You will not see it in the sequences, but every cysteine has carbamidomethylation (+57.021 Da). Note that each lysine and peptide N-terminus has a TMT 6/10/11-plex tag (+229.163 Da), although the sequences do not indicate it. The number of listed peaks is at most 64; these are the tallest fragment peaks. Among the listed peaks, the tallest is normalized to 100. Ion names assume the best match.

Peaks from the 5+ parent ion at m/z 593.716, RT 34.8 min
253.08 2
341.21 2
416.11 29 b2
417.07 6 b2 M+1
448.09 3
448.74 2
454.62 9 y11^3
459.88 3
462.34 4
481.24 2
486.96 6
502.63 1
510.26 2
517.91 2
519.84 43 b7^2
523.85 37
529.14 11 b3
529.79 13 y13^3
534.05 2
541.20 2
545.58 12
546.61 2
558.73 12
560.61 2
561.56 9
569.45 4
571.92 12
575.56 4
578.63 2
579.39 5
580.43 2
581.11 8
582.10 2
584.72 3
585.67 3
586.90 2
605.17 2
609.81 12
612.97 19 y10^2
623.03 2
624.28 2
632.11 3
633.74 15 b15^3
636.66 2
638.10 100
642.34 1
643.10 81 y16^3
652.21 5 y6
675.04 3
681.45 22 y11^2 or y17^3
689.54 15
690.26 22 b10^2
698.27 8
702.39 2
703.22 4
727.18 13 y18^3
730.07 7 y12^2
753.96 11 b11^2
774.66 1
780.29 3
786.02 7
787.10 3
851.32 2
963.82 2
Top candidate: ADLPCHDPQDQPHSAGKPLVPAR [0.99]
Calculated monoisotopic mass: 2963.5442 Da
Cleavages seen: 10 of 22
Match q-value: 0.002
Source protein: Sorbin and SH3 domain containing 1 (Sorbs1, A0A286YCI8)
Location: 884-906
Neutral mass: 2963.544 Da

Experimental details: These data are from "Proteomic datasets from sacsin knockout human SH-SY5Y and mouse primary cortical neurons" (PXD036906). The specimen is from Mus musculus. Enzymatic digestion was performed using trypsin. Which fragmentation method? CID. Fragment m/z values are accurate only to about 0.5.